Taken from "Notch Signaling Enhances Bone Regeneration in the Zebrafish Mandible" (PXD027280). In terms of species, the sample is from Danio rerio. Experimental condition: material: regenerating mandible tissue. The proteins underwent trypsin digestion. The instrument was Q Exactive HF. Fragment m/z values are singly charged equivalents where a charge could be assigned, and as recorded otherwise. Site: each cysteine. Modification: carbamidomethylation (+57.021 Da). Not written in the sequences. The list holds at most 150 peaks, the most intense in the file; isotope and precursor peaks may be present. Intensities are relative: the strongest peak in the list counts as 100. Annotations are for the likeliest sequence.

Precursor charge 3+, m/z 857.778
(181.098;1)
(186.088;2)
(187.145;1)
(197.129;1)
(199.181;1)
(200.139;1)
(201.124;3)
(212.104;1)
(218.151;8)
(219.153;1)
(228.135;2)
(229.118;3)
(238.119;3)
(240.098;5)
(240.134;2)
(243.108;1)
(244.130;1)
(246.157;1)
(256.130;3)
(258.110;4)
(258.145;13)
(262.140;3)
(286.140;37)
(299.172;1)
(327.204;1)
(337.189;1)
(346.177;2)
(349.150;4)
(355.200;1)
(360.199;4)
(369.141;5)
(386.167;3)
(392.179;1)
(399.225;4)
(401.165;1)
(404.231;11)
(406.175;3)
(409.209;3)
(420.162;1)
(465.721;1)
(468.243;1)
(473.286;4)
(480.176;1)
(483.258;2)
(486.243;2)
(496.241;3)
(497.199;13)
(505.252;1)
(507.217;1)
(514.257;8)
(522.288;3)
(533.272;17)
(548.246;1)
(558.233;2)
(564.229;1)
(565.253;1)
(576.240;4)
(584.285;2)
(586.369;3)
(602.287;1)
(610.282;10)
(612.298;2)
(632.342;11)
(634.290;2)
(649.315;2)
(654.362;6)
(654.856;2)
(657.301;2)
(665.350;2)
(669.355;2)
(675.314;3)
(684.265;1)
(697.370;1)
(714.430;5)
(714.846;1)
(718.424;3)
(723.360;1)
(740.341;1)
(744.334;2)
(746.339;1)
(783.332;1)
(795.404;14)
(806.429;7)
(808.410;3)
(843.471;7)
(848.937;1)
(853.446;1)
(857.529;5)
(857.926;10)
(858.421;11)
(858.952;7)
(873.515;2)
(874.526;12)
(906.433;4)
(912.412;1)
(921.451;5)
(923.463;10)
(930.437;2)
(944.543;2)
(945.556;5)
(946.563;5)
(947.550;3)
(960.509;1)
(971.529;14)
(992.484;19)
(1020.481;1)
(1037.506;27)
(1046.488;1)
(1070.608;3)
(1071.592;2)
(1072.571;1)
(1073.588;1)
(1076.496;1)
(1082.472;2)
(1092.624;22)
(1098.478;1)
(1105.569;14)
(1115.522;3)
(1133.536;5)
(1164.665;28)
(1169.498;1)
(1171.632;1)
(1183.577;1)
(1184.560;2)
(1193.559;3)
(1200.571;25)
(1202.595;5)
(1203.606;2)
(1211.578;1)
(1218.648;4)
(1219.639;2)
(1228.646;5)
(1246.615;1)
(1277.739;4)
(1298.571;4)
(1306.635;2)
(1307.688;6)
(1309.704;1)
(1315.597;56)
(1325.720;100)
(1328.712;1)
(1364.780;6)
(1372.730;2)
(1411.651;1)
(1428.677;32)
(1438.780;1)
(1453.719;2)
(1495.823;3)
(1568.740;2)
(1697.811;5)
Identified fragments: y2 (246.157); y3 (360.199); y4 (473.286); y5 (586.369); y6 (714.430); y7 (843.471); y8 (971.529); y9 (1070.608); y10 (1171.632); y11 (1228.646); y12 (1325.720); y13 (1438.780); y14 (1495.823); b4 (420.162); b6 (576.240); b7 (675.314); b11 (1076.496); b12 (1133.536); b13 (1246.615); y12-H2O (1307.688); y12-H2O++ (654.362); b6-H2O (558.233); b7-H2O (657.301); b8-H2O (744.334); b10-H2O (930.437); b12-H2O (1115.522); int. PGT-H2O (238.119); int. GTV-H2O (240.134); int. SGV (244.130); int. PGT (256.130); int. GTV (258.145); int. QGL (299.172); int. PGTV (355.200); int. QEQ (386.167); int. PGTVQ (483.258); int. PGTVQE (612.298)
Ranking:
1. TACSGVVSSVQGLPGTVQEQLLNAR, 0.99
Mods: only the fixed ones
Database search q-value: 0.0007
Protein's organism: Danio rerio
Neutral mass: 2570.312 Da
Residues the ladder does not order: T1-S4, G5-V6, S8-Q11, A24-R25